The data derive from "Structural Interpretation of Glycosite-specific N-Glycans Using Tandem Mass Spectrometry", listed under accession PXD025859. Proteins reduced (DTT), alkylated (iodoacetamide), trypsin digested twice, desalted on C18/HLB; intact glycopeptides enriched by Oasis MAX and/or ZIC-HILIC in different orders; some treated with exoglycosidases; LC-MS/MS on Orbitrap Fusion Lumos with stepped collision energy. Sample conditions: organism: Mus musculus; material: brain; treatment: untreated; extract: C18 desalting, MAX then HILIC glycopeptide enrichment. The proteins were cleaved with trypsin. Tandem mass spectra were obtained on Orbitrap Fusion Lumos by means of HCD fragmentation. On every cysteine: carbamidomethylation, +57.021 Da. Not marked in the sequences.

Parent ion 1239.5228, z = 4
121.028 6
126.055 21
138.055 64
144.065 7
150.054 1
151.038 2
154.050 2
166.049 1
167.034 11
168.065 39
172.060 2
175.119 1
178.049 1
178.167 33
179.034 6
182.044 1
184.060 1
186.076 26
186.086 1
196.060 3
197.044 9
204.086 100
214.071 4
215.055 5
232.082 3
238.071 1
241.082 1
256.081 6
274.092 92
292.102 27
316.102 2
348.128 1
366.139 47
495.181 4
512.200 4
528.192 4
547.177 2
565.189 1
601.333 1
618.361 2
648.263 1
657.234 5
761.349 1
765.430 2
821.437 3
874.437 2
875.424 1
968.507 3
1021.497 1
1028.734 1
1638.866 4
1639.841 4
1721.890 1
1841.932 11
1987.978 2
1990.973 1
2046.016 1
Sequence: MTQESALIFPFLNK carrying about 3315 Da of N-glycan of unsettled composition, taking the precursor as the M+1 isotope peak
Match confidence: 90%
Other candidates: -
Peaks accounted for:
- HexNAc fragment, 138.055
- HexNAc fragment, 144.065
- HexNAc-2H2O, 168.065
- HexNAc-H2O, 186.076
- HexNAc, 204.086
- NeuAc-H2O, 274.092
- NeuAc, 292.102
- HexHexNAc, 366.139
- HexHexNAcFuc, 512.200
- Hex2HexNAc, 528.192
- y5-NH3, 601.333
- y5, 618.361
- b6, 648.263
- HexHexNAcNeuAc, 657.234
- b7, 761.349
- y6, 765.430
- b8, 874.437
- b9, 1021.497
- Y0, 1638.866
- Y1, 1841.932
- Y1+Fuc, 1987.978